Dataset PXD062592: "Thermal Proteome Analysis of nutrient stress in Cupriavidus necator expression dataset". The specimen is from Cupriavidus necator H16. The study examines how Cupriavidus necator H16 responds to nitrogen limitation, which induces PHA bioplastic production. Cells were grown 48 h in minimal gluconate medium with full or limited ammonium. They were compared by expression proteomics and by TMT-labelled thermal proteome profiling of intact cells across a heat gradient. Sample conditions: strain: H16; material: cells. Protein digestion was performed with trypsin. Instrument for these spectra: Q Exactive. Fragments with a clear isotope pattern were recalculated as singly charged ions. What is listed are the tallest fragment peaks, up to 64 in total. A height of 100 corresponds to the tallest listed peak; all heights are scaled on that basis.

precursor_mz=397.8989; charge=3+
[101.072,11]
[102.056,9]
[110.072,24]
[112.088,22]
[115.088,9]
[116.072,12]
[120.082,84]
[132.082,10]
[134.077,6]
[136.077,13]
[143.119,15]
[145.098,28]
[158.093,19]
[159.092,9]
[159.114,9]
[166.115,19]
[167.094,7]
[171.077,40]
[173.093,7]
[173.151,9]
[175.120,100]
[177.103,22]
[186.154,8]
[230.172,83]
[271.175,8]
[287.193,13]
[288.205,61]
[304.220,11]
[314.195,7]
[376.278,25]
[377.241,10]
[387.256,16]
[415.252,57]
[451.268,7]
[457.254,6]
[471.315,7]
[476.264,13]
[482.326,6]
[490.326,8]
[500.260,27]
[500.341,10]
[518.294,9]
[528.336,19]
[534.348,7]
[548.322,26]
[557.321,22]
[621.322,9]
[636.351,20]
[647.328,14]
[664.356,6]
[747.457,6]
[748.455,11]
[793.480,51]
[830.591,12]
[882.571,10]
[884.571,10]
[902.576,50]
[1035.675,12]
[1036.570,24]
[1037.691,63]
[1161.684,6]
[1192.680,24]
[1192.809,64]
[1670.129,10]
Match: [TMT6plex]-GQLFGERR
Est. probability: 0.99
Elemental formula: C49[13C]4H87N16[15N]O14
Calculated mass: 1190.6723 Da
Explained intensity: 38%
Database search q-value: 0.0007
From protein: NAD-glutamate dehydrogenase (gudB, Q0KBX7)
Taxon: Cupriavidus necator
Peak identities: imm. Q at 101.072; imm. E at 102.056; imm. R-NH3 at 112.088; imm. F at 120.082; y1-NH3 at 158.093; y2²⁺ at 166.115; y1 at 175.120; intact tag at 230.172; b1 at 287.193; y2-NH3 at 314.195; a2 at 387.256; b2 at 415.252; y4-NH3 at 500.260; a3 at 500.341; b3 at 528.336; y5-NH3 at 647.328; y5 at 664.356